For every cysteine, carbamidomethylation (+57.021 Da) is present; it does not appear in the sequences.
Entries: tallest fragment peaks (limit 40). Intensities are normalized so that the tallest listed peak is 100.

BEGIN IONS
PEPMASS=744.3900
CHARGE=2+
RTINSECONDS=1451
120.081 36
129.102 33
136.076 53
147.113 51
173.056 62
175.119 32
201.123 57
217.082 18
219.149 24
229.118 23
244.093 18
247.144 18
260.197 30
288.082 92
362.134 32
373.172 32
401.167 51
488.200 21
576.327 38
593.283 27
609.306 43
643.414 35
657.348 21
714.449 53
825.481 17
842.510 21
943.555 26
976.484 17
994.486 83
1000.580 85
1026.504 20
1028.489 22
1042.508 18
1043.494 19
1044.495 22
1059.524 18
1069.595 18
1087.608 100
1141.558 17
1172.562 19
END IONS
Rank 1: (+43.01)-EDLSGTQAGLNVIK
Estimated confidence: 99%
Modified residues: carbamylation on the N-terminus; Formula: C62H106N18O24; Theoretical neutral mass: 1486.7627 Da; Bond coverage: 10 of 13; Protein match: Cilia- and flagella-associated protein 298 (CFAP298, P57076); Taxon: Homo sapiens; Measured neutral mass: 1486.765 Da
Peak assignments: 129.102 is y1-H2O; 147.113 is y1; 173.056 is b1; 201.123 is int(LS); 229.118 is int(DL); 260.197 is y2; 288.082 is b2; 373.172 is a3; 401.167 is b3; 488.200 is b4; 643.414 is y6; 714.449 is y7; 825.481 is y8-NH3; 842.510 is y8; 943.555 is y9; 1000.580 is y10; 1069.595 is y11-H2O; 1087.608 is y11

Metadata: The biological material was derived from Homo sapiens. Sample conditions: run type: fraction series; strain: HEK293; material: cells; fraction: 03. Protein cleavage by trypsin. The spectra were recorded with HCD fragmentation.